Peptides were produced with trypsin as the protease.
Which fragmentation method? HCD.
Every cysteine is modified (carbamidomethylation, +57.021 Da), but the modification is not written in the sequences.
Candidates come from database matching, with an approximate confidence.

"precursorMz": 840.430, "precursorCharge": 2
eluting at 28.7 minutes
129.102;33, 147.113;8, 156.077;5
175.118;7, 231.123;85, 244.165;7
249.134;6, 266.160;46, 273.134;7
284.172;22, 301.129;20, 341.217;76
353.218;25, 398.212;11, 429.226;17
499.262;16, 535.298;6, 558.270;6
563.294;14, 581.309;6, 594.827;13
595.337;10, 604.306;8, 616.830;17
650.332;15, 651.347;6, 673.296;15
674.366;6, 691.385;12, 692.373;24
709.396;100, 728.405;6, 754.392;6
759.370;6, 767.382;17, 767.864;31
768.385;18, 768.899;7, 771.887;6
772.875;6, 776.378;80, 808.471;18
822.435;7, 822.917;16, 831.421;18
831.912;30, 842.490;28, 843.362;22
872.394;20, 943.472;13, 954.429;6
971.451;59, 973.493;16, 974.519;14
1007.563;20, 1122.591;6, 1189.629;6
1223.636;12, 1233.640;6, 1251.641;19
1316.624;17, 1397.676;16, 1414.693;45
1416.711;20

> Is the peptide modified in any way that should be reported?
None to report.

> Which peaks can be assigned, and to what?
y1 +K at 147.113, y2 +H at 284.172, y3 +N at 398.212, y4 +T at 499.262, y6 +PL at 709.396, y7 +V at 808.471, y9 +AQ at 1007.563, y10 +D at 1122.591, y11 +E at 1251.641, y12 +Y at 1414.693, y13²⁺ +H at 776.378, b2 +KH at 266.160, b3 +Y at 429.226, b4 +E at 558.270, b5 +D at 673.296, b7 +AQ at 872.394, b8 +V at 971.451, b13²⁺ at 767.382, y1-H2O at 129.102, y6-H2O at 691.385, y6-NH3 at 692.373, y11-H2O at 1233.640, y12-NH3 at 1397.676, y13-NH3²⁺ at 767.864, b2-NH3 at 249.134, b8-NH3 at 954.429, precursor-H2O²⁺ at 831.421, precursor-NH3²⁺ at 831.912, int. HY-CO at 273.134, int. HY at 301.129, int. PLTNH at 563.294

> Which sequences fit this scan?
KHYEDAQVPLTNHK
Estimated probability: 99%
Could also be: -